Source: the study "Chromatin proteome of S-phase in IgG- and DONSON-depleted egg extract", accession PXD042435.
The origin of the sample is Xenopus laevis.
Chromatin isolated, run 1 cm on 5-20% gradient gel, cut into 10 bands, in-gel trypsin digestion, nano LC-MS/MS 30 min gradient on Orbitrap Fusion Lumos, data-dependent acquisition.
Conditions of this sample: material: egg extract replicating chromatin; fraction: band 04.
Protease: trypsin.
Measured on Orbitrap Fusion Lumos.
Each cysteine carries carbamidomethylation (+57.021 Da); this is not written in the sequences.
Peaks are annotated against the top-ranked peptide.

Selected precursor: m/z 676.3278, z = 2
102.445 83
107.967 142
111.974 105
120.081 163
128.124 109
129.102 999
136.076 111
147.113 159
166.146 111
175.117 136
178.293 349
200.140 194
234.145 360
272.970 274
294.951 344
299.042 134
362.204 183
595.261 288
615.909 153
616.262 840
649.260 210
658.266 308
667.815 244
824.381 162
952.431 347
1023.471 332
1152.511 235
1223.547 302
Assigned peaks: {"y(1) +K": 147.113, "y(2) +S": 234.145, "y(3) +Q": 362.204, "y(7)": 824.381, "y(9) +GA": 952.431, "y(10) +A": 1023.471, "y(11) +E": 1152.511, "y(12) +A": 1223.547, "b(2) +KA": 200.140, "y(1)-H2O": 129.102, "prec-NH3++": 667.815, "immonium F": 120.081}
Plausible peptides:
- KAEAGAEEGFQSK | secure, 99%
Mass error: -0.4 ppm; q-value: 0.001; Taxon: Xenopus laevis; Residues whose order the peaks leave open: G5-A6, E7-F10